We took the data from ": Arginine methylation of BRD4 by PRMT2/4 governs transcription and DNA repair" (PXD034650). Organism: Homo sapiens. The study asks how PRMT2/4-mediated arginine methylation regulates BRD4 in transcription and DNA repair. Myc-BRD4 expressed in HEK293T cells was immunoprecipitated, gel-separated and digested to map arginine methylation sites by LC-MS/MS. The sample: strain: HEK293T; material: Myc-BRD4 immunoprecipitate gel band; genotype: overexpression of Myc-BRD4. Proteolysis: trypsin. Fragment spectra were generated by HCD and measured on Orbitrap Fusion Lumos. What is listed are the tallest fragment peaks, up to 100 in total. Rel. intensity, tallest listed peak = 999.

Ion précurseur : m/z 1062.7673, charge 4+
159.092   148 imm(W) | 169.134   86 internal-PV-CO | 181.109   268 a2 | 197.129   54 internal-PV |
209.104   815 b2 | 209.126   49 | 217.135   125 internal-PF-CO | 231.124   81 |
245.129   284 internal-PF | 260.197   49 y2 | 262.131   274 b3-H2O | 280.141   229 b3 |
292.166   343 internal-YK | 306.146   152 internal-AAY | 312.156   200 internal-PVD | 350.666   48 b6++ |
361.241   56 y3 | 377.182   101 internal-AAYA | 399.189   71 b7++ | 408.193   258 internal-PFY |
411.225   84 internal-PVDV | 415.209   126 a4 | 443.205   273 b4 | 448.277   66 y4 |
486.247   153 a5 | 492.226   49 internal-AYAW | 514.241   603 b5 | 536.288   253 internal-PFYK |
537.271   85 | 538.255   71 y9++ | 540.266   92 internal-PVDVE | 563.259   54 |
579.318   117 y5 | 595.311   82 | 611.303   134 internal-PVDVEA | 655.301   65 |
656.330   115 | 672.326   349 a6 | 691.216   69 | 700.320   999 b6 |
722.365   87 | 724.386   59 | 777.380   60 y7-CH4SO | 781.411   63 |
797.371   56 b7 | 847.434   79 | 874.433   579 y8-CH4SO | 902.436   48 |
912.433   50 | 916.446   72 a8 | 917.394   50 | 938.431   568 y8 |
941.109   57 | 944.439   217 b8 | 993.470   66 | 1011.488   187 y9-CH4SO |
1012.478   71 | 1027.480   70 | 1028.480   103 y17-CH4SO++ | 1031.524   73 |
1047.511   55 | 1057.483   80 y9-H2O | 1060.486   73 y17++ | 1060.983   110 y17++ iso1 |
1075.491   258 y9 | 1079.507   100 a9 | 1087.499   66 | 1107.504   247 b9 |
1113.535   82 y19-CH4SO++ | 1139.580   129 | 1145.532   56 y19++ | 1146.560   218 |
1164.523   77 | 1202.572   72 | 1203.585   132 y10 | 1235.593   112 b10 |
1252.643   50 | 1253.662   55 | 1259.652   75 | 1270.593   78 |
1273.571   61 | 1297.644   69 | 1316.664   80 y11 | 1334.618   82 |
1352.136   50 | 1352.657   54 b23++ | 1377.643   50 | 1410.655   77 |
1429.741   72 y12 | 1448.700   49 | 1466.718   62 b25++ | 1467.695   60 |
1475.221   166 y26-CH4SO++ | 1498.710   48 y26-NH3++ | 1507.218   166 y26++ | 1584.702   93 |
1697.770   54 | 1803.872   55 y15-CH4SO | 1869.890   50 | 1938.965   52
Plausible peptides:
1. HAAYAWPFYKPVDVEALGLHDYC[+57.0215]DIIKHPM[+15.9949]DMSTIK (0.50)
2. HAAYAWPFYKPVDVEALGLHDYC[+57.0215]DIIKHPMDM[+15.9949]STIK (0.45)
Source protein: Bromodomain-containing protein 4 (BRD4, O60885)